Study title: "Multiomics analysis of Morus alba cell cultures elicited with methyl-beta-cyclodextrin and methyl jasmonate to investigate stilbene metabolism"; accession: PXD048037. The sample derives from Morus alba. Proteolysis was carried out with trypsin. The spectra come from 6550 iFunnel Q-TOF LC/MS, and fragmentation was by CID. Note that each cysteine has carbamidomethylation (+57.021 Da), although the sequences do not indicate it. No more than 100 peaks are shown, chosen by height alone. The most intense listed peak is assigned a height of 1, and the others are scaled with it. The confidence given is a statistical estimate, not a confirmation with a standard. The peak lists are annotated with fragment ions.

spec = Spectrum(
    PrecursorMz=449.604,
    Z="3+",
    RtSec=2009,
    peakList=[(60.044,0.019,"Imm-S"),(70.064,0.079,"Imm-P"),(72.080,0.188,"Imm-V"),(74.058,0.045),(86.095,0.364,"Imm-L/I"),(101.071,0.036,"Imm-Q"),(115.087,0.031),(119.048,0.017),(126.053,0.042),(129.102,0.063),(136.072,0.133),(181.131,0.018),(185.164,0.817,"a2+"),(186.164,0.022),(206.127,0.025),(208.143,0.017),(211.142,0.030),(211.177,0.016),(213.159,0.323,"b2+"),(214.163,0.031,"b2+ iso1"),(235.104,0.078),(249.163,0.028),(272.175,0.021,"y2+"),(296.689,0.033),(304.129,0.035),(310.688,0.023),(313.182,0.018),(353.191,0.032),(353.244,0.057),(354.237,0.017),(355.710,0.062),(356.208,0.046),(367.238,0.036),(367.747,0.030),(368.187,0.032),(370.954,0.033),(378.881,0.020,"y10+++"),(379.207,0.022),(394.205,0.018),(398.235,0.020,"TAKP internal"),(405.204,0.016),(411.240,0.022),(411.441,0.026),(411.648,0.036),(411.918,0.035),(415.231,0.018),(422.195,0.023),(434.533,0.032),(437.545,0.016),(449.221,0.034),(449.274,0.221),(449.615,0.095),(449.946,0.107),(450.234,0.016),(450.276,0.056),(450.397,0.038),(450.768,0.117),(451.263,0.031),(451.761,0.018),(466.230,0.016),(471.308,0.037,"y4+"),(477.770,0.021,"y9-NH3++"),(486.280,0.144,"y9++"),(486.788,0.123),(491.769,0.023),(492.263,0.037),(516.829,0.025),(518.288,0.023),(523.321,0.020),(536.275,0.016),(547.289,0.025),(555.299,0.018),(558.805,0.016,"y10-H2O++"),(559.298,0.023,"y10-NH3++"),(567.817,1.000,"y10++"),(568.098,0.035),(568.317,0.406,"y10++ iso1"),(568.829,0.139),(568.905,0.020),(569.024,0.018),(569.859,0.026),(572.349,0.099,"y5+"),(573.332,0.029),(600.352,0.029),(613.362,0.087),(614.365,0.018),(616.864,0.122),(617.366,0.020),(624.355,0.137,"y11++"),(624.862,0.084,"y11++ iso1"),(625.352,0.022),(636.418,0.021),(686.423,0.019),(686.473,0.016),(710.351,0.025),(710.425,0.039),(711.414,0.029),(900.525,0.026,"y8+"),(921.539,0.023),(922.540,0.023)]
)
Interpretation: VIYASQLTAKPR
Probability: 45%
Could also be: VIYASQITAKPR - 45%